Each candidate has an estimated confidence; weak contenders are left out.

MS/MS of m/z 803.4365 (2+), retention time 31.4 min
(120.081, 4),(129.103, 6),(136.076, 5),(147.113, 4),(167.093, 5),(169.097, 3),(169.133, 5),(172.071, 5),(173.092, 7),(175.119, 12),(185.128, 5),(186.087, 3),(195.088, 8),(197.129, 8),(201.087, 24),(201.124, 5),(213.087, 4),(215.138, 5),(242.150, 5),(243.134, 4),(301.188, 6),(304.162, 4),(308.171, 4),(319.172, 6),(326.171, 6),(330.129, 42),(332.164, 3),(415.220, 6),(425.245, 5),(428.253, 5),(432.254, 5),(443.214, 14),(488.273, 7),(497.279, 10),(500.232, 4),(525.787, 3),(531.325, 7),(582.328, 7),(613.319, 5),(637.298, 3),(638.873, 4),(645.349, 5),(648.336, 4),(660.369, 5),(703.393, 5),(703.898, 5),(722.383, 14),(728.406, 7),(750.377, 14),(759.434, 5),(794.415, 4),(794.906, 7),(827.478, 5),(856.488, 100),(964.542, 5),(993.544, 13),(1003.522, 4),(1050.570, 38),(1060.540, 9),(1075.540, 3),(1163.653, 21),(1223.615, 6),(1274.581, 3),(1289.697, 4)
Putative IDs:
1. AEEILGHPVEVISGR (confident, 99%)
Modifications: none
Formula: C70H116N20O23
Monoisotopic mass: 1604.8522 Da
Explained intensity: 76%
Bonds covered: 12 of 14
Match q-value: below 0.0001
Interpreted peaks:
(120.081, 4) <?>,(129.103, 6) <?>,(136.076, 5) <?>,(147.113, 4) <?>,(167.093, 5) <int. GH-28>,(169.097, 3) <?>,(169.133, 5) <int. PV-28>,(172.071, 5) <?>,(173.092, 7) <a2>,(175.119, 12) <y1>,(185.128, 5) <?>,(186.087, 3) <?>,(195.088, 8) <int. GH>,(197.129, 8) <int. PV>,(201.087, 24) <b2>,(201.124, 5) <int. IS>,(213.087, 4) <?>,(215.138, 5) <int. EI-28>,(242.150, 5) <?>,(243.134, 4) <int. EI>,(301.188, 6) <?>,(304.162, 4) <?>,(308.171, 4) <int. LGH>,(319.172, 6) <y3>,(326.171, 6) <int. PVE>,(330.129, 42) <b3>,(332.164, 3) <?>,(415.220, 6) <a4>,(425.245, 5) <?>,(428.253, 5) <?>,(432.254, 5) <y4>,(443.214, 14) <b4>,(488.273, 7) <y9-18^2>,(497.279, 10) <y9^2>,(500.232, 4) <?>,(525.787, 3) <y10^2>,(531.325, 7) <y5>,(582.328, 7) <y11^2>,(613.319, 5) <b6>,(637.298, 3) <?>,(638.873, 4) <y12^2>,(645.349, 5) <?>,(648.336, 4) <?>,(660.369, 5) <y6>,(703.393, 5) <y13^2>,(703.898, 5) <y13^2+i>,(722.383, 14) <a7>,(728.406, 7) <?>,(750.377, 14) <b7>,(759.434, 5) <y7>,(794.415, 4) <?>,(794.906, 7) <?>,(827.478, 5) <?>,(856.488, 100) <y8>,(964.542, 5) <?>,(993.544, 13) <y9>,(1003.522, 4) <?>,(1050.570, 38) <y10>,(1060.540, 9) <?>,(1075.540, 3) <b10>,(1163.653, 21) <y11>,(1223.615, 6) <?>,(1274.581, 3) <?>,(1289.697, 4) <?>

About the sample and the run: The peptides come from proteins digested with trypsin. Data were collected on Q Exactive.